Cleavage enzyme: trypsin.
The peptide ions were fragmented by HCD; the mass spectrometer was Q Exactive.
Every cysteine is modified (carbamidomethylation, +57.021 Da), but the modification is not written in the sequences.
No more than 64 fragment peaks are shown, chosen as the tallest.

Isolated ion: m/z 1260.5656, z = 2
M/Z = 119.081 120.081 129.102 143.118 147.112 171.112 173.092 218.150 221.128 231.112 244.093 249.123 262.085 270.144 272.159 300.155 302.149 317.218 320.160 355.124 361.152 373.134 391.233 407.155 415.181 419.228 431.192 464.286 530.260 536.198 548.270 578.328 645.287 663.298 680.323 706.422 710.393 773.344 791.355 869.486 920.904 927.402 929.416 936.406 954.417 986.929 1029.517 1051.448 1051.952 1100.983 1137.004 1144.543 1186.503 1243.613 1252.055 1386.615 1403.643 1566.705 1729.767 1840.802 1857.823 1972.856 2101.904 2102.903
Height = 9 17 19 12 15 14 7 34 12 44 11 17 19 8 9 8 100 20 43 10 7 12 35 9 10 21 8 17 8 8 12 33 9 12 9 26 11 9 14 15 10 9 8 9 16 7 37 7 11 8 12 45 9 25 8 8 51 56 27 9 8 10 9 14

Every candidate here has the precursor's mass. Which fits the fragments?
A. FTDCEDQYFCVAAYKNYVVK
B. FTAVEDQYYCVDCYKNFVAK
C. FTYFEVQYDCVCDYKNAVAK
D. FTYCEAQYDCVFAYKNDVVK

B, peptide FTAVEDQYYCVDCYKNFVAK. b and y ion matches: 2 for A, 27 for B, 4 for C and 2 for D.

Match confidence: 99%
Labelled peaks: imm. F at 120.081, y1-H2O at 129.102, int. AV-CO at 143.118, y1 at 147.112, int. AV at 171.112, int. TA at 173.092, y2 at 218.150, a2 at 221.128, b2-H2O at 231.112, int. DQ at 244.093, b2 at 249.123, int. TAV at 272.159, int. AVE at 300.155, b3-H2O at 302.149, y3 at 317.218, b3 at 320.160, int. EDQ-H2O at 355.124, int. EDQ at 373.134, a4 at 391.233, int. DQY at 407.155, int. AVED at 415.181, b4 at 419.228, y4 at 464.286, b5-H2O at 530.260, int. EDQY at 536.198, b5 at 548.270, y5 at 578.328, b6-H2O at 645.287, b6 at 663.298, y6 at 706.422, b7-H2O at 773.344, b7 at 791.355, y7 at 869.486, y14-NH3^2 at 920.904, y14^2 at 929.416, b8-H2O at 936.406, b8 at 954.417, y15^2 at 986.929, y8 at 1029.517, y16^2 at 1051.448, y16^2+i at 1051.952, y17^2 at 1100.983, y9 at 1144.543, y10 at 1243.613, precursor-NH3^2 at 1252.055, y11-NH3 at 1386.615, y11 at 1403.643, y12 at 1566.705, y13 at 1729.767, y14-NH3 at 1840.802, y14 at 1857.823, y15 at 1972.856, y16 at 2101.904, y16+i at 2102.903